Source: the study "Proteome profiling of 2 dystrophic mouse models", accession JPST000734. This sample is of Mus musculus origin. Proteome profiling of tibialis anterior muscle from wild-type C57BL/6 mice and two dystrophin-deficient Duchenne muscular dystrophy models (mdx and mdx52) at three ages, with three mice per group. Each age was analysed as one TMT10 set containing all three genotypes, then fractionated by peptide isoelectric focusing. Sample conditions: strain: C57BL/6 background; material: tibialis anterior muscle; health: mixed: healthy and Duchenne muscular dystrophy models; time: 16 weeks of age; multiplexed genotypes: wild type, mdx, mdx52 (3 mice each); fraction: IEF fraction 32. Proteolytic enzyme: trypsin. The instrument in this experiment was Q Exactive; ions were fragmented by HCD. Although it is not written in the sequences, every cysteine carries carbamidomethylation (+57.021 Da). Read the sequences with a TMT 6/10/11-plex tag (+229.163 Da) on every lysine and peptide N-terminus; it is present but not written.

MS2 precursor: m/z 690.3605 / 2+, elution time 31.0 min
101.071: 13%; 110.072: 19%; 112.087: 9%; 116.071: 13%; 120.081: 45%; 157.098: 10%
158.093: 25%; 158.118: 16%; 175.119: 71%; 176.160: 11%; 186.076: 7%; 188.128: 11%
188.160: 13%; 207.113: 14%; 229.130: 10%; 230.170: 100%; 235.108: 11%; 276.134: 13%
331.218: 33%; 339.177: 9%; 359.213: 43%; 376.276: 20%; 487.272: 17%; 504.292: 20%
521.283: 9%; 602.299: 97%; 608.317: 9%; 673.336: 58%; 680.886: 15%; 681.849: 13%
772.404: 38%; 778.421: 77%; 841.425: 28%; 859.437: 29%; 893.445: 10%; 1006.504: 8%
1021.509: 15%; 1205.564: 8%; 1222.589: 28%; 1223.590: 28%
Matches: {"EQDAVSFQAR": "99%"}
Molecular formula: C56[13C]4H95N16[15N]O20 | Theoretical neutral mass: 1378.7044 Da | Matched intensity: 78% | Neutral mass: 1378.706 Da
Explained peaks: 230.170 whole tag, 602.299 b3, 778.421 y7, 175.119 y1, 673.336 b4, 120.081 imm F, 359.213 b1, 772.404 b5, 331.218 a1, 859.437 b6, 841.425 b6-H2O, 158.093 y1-NH3, 487.272 b2, 1021.509 y9, 207.113 internal-SF-CO, 101.071 imm Q, 276.134 internal-FQ, 681.849 prec-NH3(2+), 235.108 internal-SF, 893.445 y8, 229.130 y2-NH3, 112.087 imm R-NH3, 521.283 y4, 608.317 y5, 1006.504 b7